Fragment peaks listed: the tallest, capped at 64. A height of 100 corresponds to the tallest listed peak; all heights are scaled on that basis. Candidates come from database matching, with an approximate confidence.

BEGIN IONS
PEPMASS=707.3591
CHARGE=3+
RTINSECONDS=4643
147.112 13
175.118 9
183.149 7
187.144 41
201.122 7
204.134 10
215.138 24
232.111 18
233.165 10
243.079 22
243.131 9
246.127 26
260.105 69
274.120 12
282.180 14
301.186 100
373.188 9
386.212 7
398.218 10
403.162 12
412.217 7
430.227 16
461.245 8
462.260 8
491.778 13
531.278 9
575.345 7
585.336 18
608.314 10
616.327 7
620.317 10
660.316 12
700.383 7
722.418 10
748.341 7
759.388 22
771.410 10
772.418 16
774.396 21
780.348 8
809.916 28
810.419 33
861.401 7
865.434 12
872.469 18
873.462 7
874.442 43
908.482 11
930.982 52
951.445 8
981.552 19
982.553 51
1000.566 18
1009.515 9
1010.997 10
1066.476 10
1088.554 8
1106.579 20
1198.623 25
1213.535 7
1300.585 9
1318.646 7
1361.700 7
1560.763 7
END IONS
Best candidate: VC(cam)LEAGEDFVKIVETEPGK (prob. 0.99)
Calculated monoisotopic mass: 2119.0507 Da; Error: +2.2 ppm; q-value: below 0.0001; Order not shown by the fragments: G6-V10
Ions assigned:
147.112	y1
204.134	y2
215.138	internal-LE-CO
232.111	a2
243.131	internal-LE
246.127	internal-C(cam)L-CO
260.105	b2
274.120	internal-C(cam)L
301.186	y3
373.188	b3
403.162	internal-C(cam)LE
412.217	y4-H2O
430.227	y4
491.778	y9-H2O++
531.278	y5
660.316	y6
759.388	y7
774.396	y14++
809.916	y15++
810.419	y15++ iso1
865.434	y16-H2O++
872.469	y8
874.442	y16++
930.982	y17++
982.553	y9-H2O
1000.566	y9
1010.997	y18++

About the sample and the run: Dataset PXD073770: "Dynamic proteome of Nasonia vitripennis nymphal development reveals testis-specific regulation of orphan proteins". Species: Nasonia vitripennis. The digestion used trypsin. Note that the instrument was Q Exactive HF.